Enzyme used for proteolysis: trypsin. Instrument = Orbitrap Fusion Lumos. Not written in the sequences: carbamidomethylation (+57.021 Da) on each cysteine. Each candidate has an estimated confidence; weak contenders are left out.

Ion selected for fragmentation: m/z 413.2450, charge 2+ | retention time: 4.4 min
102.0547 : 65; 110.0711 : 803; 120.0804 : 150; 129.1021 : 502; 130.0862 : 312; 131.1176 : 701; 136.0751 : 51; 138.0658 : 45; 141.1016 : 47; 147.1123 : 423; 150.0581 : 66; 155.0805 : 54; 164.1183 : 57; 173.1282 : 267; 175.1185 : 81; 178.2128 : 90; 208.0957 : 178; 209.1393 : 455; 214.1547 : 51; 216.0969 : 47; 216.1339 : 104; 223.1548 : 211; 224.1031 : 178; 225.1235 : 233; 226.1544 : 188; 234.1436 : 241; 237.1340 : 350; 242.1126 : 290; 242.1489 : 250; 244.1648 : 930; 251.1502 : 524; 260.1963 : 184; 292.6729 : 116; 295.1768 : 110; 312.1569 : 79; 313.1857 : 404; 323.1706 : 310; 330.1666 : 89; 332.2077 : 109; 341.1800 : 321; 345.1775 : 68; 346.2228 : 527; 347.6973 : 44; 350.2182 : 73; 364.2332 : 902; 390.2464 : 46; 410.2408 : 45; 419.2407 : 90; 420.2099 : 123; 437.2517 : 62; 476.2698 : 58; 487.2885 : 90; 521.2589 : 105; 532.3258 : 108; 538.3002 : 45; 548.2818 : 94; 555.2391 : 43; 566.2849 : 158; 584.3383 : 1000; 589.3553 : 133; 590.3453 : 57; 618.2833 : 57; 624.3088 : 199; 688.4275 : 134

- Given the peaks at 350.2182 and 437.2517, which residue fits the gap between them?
  Difference 87.0335, in line with serine (S) (residue mass 87.0320).

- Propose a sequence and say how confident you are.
  HVLSELK
ID confidence: confident
Next best: none

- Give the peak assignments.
  immonium E 102.0547
immonium H 110.0711
y1-H2O 129.1021
y1-NH3 130.0862
y1 147.1123
a2 209.1393
b2 237.1340
y2 260.1963
y5 2+ 295.1768
internal-LSE-H2O 312.1569
internal-LSE 330.1666
b3-H2O 332.2077
b3 350.2182
b4-H2O 419.2407
b4 437.2517
y4 476.2698
b5-H2O 548.2818
y5 589.3553
y6 688.4275

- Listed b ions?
  b2, b3 and b4.

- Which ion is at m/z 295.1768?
  The signal at m/z 295.1768 corresponds to y5 2+, namely the last 5 residues (LSELK), charge 2+.